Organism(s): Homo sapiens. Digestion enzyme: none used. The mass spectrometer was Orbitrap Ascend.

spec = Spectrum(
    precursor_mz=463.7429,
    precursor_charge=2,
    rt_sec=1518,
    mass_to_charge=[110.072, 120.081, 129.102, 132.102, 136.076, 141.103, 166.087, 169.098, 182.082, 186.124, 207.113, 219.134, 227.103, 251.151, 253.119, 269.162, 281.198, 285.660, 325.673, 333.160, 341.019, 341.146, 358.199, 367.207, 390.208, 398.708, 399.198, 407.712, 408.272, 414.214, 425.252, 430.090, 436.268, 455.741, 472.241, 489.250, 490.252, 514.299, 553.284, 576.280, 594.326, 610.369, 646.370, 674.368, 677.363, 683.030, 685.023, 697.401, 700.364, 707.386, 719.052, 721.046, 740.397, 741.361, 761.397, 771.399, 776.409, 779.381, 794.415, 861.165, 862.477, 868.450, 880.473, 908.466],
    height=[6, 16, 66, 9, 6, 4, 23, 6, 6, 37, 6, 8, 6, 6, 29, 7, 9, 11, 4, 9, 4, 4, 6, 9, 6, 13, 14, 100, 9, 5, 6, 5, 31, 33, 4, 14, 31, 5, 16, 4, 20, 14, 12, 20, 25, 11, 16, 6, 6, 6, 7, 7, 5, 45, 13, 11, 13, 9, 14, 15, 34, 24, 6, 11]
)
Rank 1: GKM(ox)GKGVSF
Est. probability: 0.99
Next best: none close
Molecular formula: C40H67N11O12S
Monoisotopic mass: 925.4691 Da
Precursor error: +2.3 ppm
Intensity explained: 30%
Backbone bonds with an ion: 4 of 8
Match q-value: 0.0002
Species: Homo sapiens
Residues the ladder does not order: G1-K2, G4-V7
Fragment matches:
* 120.081 = imm(F)
* 166.087 = y1
* 169.098 = b2-NH3
* 186.124 = b2
* 253.119 = y2
* 269.162 = b3-CH4SO
* 333.160 = b3
* 594.326 = y6
* 610.369 = b7-CH4SO
* 646.370 = a7
* 674.368 = b7
* 677.363 = y7-CH4SO
* 697.401 = b8-CH4SO
* 741.361 = y7
* 761.397 = b8
Likely co-fragmented peptide: GKLHPSSSL (2+, m/z 463.26): y1 132.102, y2 219.134, b4 436.268, y5 490.252, b7 707.386, y7 740.397, b8 794.415